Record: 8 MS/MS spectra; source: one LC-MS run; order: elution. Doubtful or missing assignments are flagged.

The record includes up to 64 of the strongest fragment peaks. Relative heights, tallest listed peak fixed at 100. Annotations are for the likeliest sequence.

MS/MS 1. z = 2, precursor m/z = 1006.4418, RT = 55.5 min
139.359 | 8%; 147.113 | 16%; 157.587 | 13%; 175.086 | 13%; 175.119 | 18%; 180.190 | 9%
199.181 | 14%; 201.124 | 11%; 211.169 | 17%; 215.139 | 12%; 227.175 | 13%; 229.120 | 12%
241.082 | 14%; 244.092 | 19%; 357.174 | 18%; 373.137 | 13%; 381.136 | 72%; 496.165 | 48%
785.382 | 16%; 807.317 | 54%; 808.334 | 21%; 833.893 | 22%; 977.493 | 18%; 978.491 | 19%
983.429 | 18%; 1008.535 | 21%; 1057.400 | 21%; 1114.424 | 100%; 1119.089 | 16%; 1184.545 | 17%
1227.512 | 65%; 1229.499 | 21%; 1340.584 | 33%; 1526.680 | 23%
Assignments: 175.119: y1 +R, 381.136: y3 +GC[+45.9877], 496.165: y4 +D, 807.317: y7 +PVD, 1057.400: y9 +SY, 1114.424: y10 +G, 1227.512: y11 +L, 1340.584: y12 +L, 1526.680: y14 +DA, 229.120: b2 +LD, 357.174: b3 +Q, 785.382: b7, 201.124: a2, 199.181: int(LL-CO), 227.175: int(LL), 244.092: int(DQ), 373.137: int(DQE)
Sequence: LDQEDALLGSYPVDDGC[+45.9877]R - strong
Protein's organism: Canis lupus

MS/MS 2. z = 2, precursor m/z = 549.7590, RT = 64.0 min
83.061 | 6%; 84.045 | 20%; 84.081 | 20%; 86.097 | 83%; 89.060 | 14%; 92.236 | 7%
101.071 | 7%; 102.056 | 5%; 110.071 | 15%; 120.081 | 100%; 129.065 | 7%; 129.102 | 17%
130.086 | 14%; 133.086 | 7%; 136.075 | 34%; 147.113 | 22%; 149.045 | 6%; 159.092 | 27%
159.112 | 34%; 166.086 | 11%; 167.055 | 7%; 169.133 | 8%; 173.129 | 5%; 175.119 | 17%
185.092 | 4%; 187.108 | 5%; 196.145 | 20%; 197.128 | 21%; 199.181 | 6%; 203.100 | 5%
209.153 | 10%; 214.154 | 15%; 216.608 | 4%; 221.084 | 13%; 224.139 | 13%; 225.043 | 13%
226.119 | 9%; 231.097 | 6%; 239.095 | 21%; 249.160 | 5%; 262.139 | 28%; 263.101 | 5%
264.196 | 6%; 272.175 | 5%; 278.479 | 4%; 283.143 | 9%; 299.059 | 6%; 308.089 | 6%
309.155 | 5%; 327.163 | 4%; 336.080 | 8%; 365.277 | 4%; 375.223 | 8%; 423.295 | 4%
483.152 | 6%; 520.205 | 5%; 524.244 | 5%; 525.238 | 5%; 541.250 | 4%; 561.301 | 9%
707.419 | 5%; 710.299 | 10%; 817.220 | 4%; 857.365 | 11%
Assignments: 147.113: y1 +K, 262.139: y2 +D, 375.223: y3 +L, 561.301: y4 +W, 710.299: y5 +C[+45.9877], 857.365: y6 +F, 129.102: y1-H2O, 130.086: y1-NH3, 224.139: b2-H2O, 520.205: b4-H2O, 101.071: a1, 214.154: a2, 541.250: prec-NH3++, 308.089: int(C[+45.9877]W-CO), 336.080: int(C[+45.9877]W), 483.152: int(FC[+45.9877]W), 84.045: immonium Q-NH3, 84.081: immonium K-NH3, 86.097: immonium L/I, 120.081: immonium F, 159.092: immonium W
Sequence: QLFC[+45.9877]WLDK - weak or QLFC[+45.9877]WIDK - very weak

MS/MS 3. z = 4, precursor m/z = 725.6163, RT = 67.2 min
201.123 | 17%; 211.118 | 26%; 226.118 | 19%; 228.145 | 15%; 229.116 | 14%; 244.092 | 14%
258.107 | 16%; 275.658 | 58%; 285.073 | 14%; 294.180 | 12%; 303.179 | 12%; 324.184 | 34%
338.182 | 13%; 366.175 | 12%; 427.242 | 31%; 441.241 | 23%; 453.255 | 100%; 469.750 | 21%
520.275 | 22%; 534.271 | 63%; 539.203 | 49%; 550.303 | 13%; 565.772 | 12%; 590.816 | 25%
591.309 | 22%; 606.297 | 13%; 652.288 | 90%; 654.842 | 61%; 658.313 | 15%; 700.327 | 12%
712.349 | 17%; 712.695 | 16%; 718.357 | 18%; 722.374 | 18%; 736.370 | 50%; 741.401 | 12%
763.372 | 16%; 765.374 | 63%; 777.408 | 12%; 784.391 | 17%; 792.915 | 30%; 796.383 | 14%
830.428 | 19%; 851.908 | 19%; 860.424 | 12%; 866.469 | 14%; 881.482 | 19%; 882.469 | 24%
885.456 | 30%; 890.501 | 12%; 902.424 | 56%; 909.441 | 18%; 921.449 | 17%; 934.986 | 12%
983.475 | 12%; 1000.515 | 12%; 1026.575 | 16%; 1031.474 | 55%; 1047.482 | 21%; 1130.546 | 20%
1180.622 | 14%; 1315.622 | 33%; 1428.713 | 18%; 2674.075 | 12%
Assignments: 303.179: y3 +GAR, 539.203: y5 +SC[+45.9877], 652.288: y6 +L, 765.374: y7 +I, 902.424: y8 +H, 1031.474: y9 +E, 1130.546: y10 +V, 565.772: y10++, 1315.622: y12 +GQ, 658.313: y12++, 1428.713: y13 +L, 796.383: y14++ +Y, 860.424: y15++ +Q, 228.145: b2 +AR, 453.255: b4 +PQ, 550.303: b5 +P, 275.658: b5++, 324.184: b6++ +P, 881.482: b8 +PH, 441.241: b8++, 469.750: b9++ +G, 534.271: b10++ +E, 1180.622: b11 +L, 590.816: b11++, 654.842: b12++ +Q, 736.370: b13++ +Y, 792.915: b14++ +L, 885.456: b16++ +GQ, 934.986: b17++ +V, 851.908: y15-NH3++, 211.118: b2-NH3, 784.391: b14-NH3++, 201.123: int(LS), 226.118: int(PQ), 229.116: int(VE), 366.175: int(VEH)
Sequence: ARPQPPPHGELQYLGQVEHILSC[+45.9877]GAR - strong
Protein's organism: Canis lupus

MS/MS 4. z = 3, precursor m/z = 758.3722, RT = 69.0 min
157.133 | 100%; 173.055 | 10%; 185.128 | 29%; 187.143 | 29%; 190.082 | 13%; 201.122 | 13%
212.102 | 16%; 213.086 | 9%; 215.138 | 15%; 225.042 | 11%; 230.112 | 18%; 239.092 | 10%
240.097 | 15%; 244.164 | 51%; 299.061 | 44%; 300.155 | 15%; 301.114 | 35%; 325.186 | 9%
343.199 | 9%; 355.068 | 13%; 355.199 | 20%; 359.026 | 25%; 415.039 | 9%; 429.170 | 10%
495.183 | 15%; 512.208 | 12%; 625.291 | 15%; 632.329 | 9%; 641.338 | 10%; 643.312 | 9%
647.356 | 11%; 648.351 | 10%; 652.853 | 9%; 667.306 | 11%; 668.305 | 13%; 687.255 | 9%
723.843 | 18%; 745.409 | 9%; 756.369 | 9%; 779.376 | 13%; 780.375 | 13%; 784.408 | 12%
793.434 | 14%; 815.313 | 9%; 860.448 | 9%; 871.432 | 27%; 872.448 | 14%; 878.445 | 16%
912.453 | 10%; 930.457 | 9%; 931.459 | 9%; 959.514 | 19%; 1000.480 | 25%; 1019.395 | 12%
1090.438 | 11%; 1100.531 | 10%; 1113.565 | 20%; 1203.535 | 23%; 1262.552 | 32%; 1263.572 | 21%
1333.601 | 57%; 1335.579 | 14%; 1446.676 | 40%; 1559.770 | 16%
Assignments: 244.164: y2 +PK, 647.356: y5 +QFQ, 784.408: y6 +H, 871.432: y7 +S, 1000.480: y8 +E, 1113.565: y9 +I, 1262.552: y10 +C[+45.9877], 1333.601: y11 +A, 667.306: y11++, 1446.676: y12 +I, 723.843: y12++, 1559.770: y13 +I, 780.375: y13++, 185.128: b2 +AI, 300.155: b3 +D, 355.199: y3-NH3, 157.133: a2, 173.055: int(DG), 187.143: int(TI-CO), 212.102: int(QT-H2O), 215.138: int(TI), 230.112: int(QT), 301.114: int(DGQ), 325.186: int(QTI-H2O), 343.199: int(QTI), 429.170: int(DGQQ)
Sequence: AIDGQQTIIAC[+45.9877]IESHQFQPK - strong

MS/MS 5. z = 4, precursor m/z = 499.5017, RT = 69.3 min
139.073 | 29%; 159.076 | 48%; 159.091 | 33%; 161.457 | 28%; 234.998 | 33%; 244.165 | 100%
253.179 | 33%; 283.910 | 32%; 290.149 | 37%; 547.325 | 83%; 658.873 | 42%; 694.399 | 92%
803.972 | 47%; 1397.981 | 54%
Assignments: 244.165: y2 +PK, 658.873: y11++, 694.399: y12++ +A, 159.076: b2 +SA, 290.149: int(AAF)
Sequence: SAGAC[+45.9877]TAAAFLKEFVTHPK - weak

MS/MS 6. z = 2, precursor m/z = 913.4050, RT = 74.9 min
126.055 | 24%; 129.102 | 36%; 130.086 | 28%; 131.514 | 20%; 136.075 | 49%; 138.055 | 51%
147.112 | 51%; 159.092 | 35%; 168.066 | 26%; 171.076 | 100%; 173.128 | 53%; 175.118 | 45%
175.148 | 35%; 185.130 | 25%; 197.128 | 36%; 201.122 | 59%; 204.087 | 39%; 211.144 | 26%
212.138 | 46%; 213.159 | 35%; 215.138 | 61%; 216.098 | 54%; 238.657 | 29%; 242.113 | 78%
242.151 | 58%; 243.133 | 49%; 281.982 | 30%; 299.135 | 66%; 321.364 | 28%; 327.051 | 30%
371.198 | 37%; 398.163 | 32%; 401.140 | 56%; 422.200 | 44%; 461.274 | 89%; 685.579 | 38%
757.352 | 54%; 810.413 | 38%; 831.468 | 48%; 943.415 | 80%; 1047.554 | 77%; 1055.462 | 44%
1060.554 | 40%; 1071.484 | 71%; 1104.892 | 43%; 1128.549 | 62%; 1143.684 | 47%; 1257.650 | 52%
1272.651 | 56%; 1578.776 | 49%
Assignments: 147.112: y1 +K, 461.274: y4 +SQV, 943.415: y7 +WC[+45.9877]F, 1071.484: y8 +Q, 171.076: b2 +[+42.0106]-AG, 242.113: b3 +A, 299.135: b4 +G, 129.102: y1-H2O, 130.086: y1-NH3, 159.092: immonium W
Sequence: [+42.0106]-AGAGGGNDIQWC[+45.9877]FSQVK - strong
Protein's organism: Canis lupus

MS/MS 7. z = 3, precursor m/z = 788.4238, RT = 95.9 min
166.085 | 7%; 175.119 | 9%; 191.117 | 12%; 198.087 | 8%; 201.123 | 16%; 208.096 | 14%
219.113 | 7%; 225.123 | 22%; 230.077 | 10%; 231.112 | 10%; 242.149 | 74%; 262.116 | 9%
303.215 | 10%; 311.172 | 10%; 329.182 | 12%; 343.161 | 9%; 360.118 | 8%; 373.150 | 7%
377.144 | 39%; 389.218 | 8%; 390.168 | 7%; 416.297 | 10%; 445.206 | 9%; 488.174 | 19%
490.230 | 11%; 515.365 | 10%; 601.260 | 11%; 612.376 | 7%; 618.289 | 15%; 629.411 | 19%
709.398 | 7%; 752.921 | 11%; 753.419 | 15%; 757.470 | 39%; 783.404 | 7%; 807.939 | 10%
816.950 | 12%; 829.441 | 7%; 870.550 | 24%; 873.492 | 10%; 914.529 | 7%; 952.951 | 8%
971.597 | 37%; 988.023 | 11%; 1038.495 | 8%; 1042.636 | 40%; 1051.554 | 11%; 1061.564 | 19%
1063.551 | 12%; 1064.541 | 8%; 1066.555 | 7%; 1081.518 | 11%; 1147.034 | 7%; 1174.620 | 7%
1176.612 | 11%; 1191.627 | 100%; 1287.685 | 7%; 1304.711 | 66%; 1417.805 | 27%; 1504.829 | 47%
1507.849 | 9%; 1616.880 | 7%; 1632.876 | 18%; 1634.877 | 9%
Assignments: 303.215: y2 +RK, 416.297: y3 +L, 515.365: y4 +V, 629.411: y5 +N, 757.470: y6 +Q, 870.550: y7 +L, 971.597: y8 +T, 1042.636: y9 +A, 1191.627: y10 +C[+45.9877], 1304.711: y11 +L, 1417.805: y12 +L, 709.398: y12++, 1504.829: y13 +S, 752.921: y13++, 1632.876: y14 +Q, 816.950: y14++, 873.492: y15++ +L, 988.023: y17++ +ND, 1061.564: y18++ +F, 242.149: b2 +IQ, 389.218: b3 +F, 618.289: b5 +ND, 612.376: y5-NH3, 1174.620: y10-NH3, 1287.685: y11-NH3, 807.939: y14-H2O++, 225.123: b2-NH3, 601.260: b5-NH3, 201.123: int(SL), 230.077: int(ND), 262.116: int(FN), 311.172: int(LQS-H2O), 329.182: int(LQS), 343.161: int(NDL), 377.144: int(FND), 490.230: int(FNDL), 753.419: y13++ iso1
Sequence: IQFNDLQSLLC[+45.9877]ATLQNVLRK - strong
Protein's organism: Canis lupus

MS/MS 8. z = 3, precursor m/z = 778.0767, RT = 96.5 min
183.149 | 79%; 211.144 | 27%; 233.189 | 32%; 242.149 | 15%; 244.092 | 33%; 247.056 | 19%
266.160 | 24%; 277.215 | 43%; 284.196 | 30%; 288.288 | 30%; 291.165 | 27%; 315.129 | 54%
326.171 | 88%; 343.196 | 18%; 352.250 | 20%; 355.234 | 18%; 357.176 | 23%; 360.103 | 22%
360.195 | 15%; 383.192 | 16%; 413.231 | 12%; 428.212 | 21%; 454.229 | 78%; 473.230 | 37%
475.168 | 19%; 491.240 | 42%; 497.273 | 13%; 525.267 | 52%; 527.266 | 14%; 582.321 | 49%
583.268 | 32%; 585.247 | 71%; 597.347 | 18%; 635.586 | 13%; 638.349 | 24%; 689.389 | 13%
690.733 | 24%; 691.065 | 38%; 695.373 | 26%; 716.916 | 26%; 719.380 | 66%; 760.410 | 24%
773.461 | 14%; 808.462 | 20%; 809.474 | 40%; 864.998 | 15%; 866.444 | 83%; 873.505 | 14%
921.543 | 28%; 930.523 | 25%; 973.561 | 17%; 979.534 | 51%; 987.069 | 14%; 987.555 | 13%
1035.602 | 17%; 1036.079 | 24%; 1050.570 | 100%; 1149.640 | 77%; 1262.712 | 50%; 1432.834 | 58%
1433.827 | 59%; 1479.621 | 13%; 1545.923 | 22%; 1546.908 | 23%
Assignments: 291.165: y3 +SGK, 454.229: y4 +Y, 582.321: y5 +K, 719.380: y6 +H, 360.195: y6++, 866.444: y7 +F, 979.534: y8 +I, 1050.570: y9 +A, 1149.640: y10 +V, 1262.712: y11 +L, 1432.834: y13 +GL, 716.916: y13++, 1545.923: y14 +I, 773.461: y14++, 930.523: y17++ +DQA, 987.069: y18++ +L, 1035.602: y19++ +P, 690.733: y19+++, 360.103: b3 +[+42.0106]-AC[+45.9877]P, 242.149: int(AIG), 284.196: int(IGL), 315.129: int(DQA), 326.171: int(PLD), 355.234: int(AIGL), 357.176: int(LDQ), 413.231: int(FHK), 428.212: int(LDQA), 475.168: int(C[+45.9877]PLD), 525.267: int(PLDQA), 638.349: int(PLDQAI), 691.065: y19+++ iso1, 1433.827: y13 iso1
Sequence: [+42.0106]-AC[+45.9877]PLDQAIGLLVAIFHKYSGK - strong

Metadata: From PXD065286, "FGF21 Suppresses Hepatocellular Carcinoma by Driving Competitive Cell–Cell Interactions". The biological source of the sample is Canis lupus familiaris. MDCK cells with Tet-induced Scrib shRNA, biotin-switch assay, S-nitrosylated cysteines labelled with iodoTMT, anti-FLAG immunoprecipitation of ASK1, tryptic digestion, LC-MS/MS on Q Exactive. Cleavage enzyme: trypsin. Spectra from Q Exactive.